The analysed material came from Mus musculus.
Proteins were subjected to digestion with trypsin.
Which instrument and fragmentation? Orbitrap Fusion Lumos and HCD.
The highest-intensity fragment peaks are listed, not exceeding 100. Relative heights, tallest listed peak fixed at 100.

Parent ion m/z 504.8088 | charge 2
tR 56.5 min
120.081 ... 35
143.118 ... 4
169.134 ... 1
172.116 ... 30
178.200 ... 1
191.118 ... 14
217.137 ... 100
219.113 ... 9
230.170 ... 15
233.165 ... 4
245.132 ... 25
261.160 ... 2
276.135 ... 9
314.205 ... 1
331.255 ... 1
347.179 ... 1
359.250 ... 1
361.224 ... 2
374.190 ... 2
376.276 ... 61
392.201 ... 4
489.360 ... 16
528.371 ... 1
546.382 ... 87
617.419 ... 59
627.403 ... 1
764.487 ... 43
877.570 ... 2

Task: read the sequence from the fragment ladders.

The precursor at m/z 504.8088, charge 2+, has a neutral mass of 1007.603 Da.

From the C-terminus, the y series, with water plus one proton (19.018) as its origin:
y1 376.276: +357.258 = K(+229.16)
y2 489.360: +113.084 = L/I
y3 546.382: +57.022 = G
y4 617.419: +71.037 = A
y5 764.487: +147.068 = F
y6 877.570: +113.083 = L/I
Delta (MH+ - last y): 131.04 = M

b ions read from the N-terminal end; the starting point is a proton (1.007):
b2 245.132: +244.125 = possibly F + P, or L/I + M
b3 392.201: +147.069 = F

The peptide matched here is MIFAGIK[TMT6plex]; its mass is calculated as 1007.604 Da. These steps cannot tell L from I.

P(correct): 0.99
Fragment matches:
376.276 y1 +K[TMT6plex]
489.360 y2 +I
546.382 y3 +G
617.419 y4 +A
764.487 y5 +F
877.570 y6 +I
245.132 b2 +MI
392.201 b3 +F
359.250 y1-NH3
528.371 y3-H2O
374.190 b3-H2O
217.137 a2
191.118 internal-FA-CO
219.113 internal-FA
233.165 internal-IF-CO
261.160 internal-IF
276.135 internal-FAG
120.081 F immonium
230.170 cleaved tag